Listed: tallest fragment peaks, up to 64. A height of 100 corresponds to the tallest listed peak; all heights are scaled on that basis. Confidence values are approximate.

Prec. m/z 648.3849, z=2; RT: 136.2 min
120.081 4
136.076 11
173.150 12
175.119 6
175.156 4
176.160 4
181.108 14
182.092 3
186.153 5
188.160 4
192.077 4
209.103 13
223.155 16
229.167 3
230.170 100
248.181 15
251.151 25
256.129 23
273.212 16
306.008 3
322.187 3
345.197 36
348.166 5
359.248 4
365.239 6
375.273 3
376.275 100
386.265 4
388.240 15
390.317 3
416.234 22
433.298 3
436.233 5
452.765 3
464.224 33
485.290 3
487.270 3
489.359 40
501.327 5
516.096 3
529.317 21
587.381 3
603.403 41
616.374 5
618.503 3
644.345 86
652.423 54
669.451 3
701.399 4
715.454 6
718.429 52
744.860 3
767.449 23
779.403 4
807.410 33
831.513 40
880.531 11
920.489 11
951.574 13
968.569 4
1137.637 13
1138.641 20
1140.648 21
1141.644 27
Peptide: [+229.1629]-DALDYLK[+229.1629], 99%
Formula: C54[13C]8H100N10[15N]2O17 | Theoretical neutral mass: 1294.7538 Da | Error: +1.1 ppm | Backbone bonds with an ion: 6 of 6 | Protein match: Antiviral innate immune response receptor RIG-I (RIGI, O95786) | Residues the ladder does not order: none
Ions assigned:
imm Y 136.08
whole tag 230.17
b1 345.20
y1-NH3 359.25
y1 376.28
a2 388.24
b2 416.23
y2 489.36
a3 501.33
b3 529.32
b4 644.35
y3 652.42
y4 767.45
b5 807.41
y5 880.53
b6 920.49
y6 951.57

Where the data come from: The sample derives from Homo sapiens. Digestion protease: trypsin. Peptides were fragmented with HCD and the spectra were recorded on Q Exactive.